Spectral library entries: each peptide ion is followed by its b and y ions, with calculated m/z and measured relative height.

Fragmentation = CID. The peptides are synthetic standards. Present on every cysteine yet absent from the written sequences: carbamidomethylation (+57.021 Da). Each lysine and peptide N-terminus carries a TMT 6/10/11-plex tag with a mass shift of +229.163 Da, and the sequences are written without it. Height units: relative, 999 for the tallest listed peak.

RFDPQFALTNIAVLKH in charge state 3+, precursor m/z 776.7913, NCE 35
313.71	20 [y3 2+]
324.69	110 [b3 2+]
363.25	20 [y4 2+]
386.27	30 [b1]
398.77	40 [y5 2+]
455.31	20 [y6 2+]
510.78	40 [b6 2+]
512.33	30 [y7 2+]
513.33	170 [y2]
546.30	120 [b7 2+]
562.85	30 [y8 2+]
602.84	150 [b8 2+]
619.40	20 [y9 2+]
626.42	210 [y3]
648.37	460 [b3]
653.36	130 [b9 2+]
654.91	30 [y10 2+]
710.38	500 [b10 2+]
725.49	999 [y4]
728.45	30 [y11 2+]
745.42	30 [b4]
766.92	110 [b11 2+]
796.52	270 [y5]
802.44	490 [b12 2+]
841.00	330 [y13 2+]
851.98	410 [b13 2+]
873.48	20 [b5]
898.52	50 [y14 2+]
908.52	240 [b14 2+]
909.61	150 [y6]
972.05	30 [y15 2+]
1020.55	10 [b6]
1023.65	70 [y7]
1087.15	360 [b15 2+]
1091.58	30 [b7]
1124.70	60 [y8]
1204.67	50 [b8]
1237.78	20 [y9]
1305.72	20 [b9]
1308.82	10 [y10]
1419.76	20 [b10]
1532.84	20 [b11]
1681.00	10 [y13]

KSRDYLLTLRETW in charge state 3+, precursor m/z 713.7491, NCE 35
294.22	67 [b1 2+]
306.14	133 [y2]
415.78	533 [b3 2+]
473.30	999 [b4 2+]
516.30	133 [y8 2+]
554.83	533 [b5 2+]
587.43	266 [b1]
591.29	266 [y4]
597.83	733 [y9 2+]
611.37	999 [b6 2+]
655.34	333 [y10 2+]
667.91	733 [b7 2+]
704.37	333 [y5]
718.44	400 [b8 2+]
733.39	133 [y11 2+]
774.98	466 [b9 2+]
776.91	133 [y12 2+]
805.42	400 [y6]
830.56	266 [b3]
853.03	133 [b10 2+]
917.55	133 [b11 2+]
918.50	466 [y7]
945.59	266 [b4]
968.08	266 [b12 2+]
1031.59	200 [y8]
1194.65	933 [y9]
1309.68	200 [y10]

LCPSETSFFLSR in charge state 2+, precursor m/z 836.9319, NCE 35
262.15	13 [y2]
343.25	400 [b1]
375.24	27 [y3]
493.75	53 [y8 2+]
503.28	466 [b2]
522.30	67 [y4]
585.79	280 [y10 2+]
600.34	13 [b3]
665.81	27 [y11 2+]
669.37	67 [y5]
687.37	53 [b4]
756.40	107 [y6]
816.41	346 [b5]
857.45	346 [y7]
917.46	67 [b6]
986.49	173 [y8]
1004.49	133 [b7]
1073.53	93 [y9]
1151.56	186 [b8]
1170.58	999 [y10]
1298.63	186 [b9]
1330.61	573 [y11]
1411.71	80 [b10]
1498.74	107 [b11]

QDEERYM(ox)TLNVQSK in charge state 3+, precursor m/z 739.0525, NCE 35
463.31	333 [y2]
473.26	999 [b2]
591.37	666 [y3]
602.30	999 [b3]
690.43	333 [y4]
706.34	666 [b9 2+]
804.48	333 [y5]
807.43	666 [y11 2+]
871.95	333 [y12 2+]
929.46	333 [y13 2+]

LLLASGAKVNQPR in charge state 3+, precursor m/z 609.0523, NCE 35
175.12	20 [y1]
272.17	150 [y2]
343.25	390 [b1]
400.23	50 [y3]
456.34	470 [b2]
485.80	130 [y6 2+]
514.27	120 [y4]
521.32	120 [y7 2+]
549.83	150 [y8 2+]
569.42	450 [b3]
593.35	609 [y9 2+]
613.34	50 [y5]
628.87	390 [y10 2+]
640.46	320 [b4]
656.44	320 [b9 2+]
685.41	939 [y11 2+]
713.46	360 [b10 2+]
727.49	110 [b5]
741.95	999 [y12 2+]
777.49	60 [b11 2+]
784.51	90 [b6]
826.02	360 [b12 2+]
855.55	70 [b7]
970.60	40 [y6]
1041.64	20 [y7]
1098.66	50 [y8]
1185.69	40 [y9]
1212.81	40 [b8]
1256.73	40 [y10]
1311.88	10 [b9]
1369.81	10 [y11]

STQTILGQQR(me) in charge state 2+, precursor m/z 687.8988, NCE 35
317.20	260 [b1]
418.25	140 [b2]
445.25	40 [y3]
502.27	440 [y4]
529.80	20 [y9 2+]
546.31	300 [b3]
615.36	460 [y5]
647.36	719 [b4]
728.44	270 [y6]
760.44	999 [b5]
829.49	450 [y7]
873.52	949 [b6]
930.55	290 [b7]
957.55	260 [y8]
1058.60	779 [y9]
1186.66	310 [b9]

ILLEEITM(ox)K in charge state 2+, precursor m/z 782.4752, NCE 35
343.25	839 [b1]
376.28	480 [y1]
433.75	130 [y5 2+]
456.34	869 [b2]
523.31	140 [y2]
569.42	829 [b3]
624.36	509 [y3]
698.46	909 [b4]
737.44	430 [y4]
827.51	999 [b5]
866.49	470 [y5]
940.59	919 [b6]
995.53	709 [y6]
1041.64	539 [b7]
1108.61	589 [y7]
1188.67	100 [b8]
1221.70	669 [y8]

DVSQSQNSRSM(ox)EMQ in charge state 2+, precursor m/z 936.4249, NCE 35
278.12	20 [y2]
345.20	500 [b1]
444.27	210 [b2]
531.30	140 [b3]
607.25	40 [y10 2+]
616.32	210 [b9 2+]
641.23	70 [y5]
659.36	340 [b4]
733.35	130 [b11 2+]
746.39	140 [b5]
764.33	10 [y13 2+]
797.33	40 [y6]
797.87	719 [b12 2+]
863.39	999 [b13 2+]
874.45	210 [b6]
884.36	70 [y7]
988.49	180 [b7]
998.40	70 [y8]
1075.52	100 [b8]
1126.46	40 [y9]
1213.49	140 [y10]
1231.62	90 [b9]
1318.65	40 [b10]
1341.55	40 [y11]
1428.58	150 [y12]
1465.69	30 [b11]
1527.65	210 [y13]
1594.73	10 [b12]
1725.77	10 [b13]

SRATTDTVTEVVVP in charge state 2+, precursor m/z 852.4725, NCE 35
646.34	60 [b10 2+]
695.87	220 [b11 2+]
745.41	450 [b12 2+]
746.44	270 [b5]
794.94	999 [b13 2+]
861.46	10 [b6]
1489.81	10 [b12]